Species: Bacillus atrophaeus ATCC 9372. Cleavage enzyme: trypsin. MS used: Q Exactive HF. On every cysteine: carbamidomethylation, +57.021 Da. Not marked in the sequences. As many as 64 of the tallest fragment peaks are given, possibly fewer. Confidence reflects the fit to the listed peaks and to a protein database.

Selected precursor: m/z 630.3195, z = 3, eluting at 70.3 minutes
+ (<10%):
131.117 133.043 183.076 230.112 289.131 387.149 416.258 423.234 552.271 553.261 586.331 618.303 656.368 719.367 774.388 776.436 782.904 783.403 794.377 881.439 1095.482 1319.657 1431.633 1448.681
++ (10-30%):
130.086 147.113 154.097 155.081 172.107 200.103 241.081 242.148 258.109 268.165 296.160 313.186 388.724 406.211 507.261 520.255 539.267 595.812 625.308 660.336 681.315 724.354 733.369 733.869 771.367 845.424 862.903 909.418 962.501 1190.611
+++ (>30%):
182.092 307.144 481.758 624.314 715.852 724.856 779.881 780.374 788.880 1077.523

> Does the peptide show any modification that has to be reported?
Nope.

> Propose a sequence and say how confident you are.
QAIQEEIDADRITVCK, probability 99%

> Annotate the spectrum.
p-18^3 (624.314), y13-17^2 (780.374), y12^2 (724.856), y2 (307.144), y8^2 (481.758), y13^2 (788.880), y9 (1077.523), b2-18 (182.092), y13-18^2 (779.881), y12-18^2 (715.852), y11^2 (660.336), y10^2 (595.812), b2 (200.103), y1 (147.113), y14^2 (845.424), a2 (172.107), b3 (313.186), b3-17 (296.160), y9^2 (539.267), internal IQ (242.148), y1-17 (130.086), b15-18^2 (862.903), y4 (507.261), b13-17^2 (733.869), y8 (962.501), b6-18 (681.315), internal QE (258.109), b13-18^2 (733.369), y6^2 (388.724), y3 (406.211), y10 (1190.611), b8-18 (909.418), y12 (1448.681), b5-18 (552.271), immonium C(cam) (133.043), b14-17^2 (783.403), y2-18 (289.131), b2-17 (183.076), y6 (776.436), b14-18^2 (782.904), b10-18 (1095.482), y11 (1319.657), b5-17 (553.261), b4-18 (423.234), internal QE-28 (230.112), internal QEE (387.149)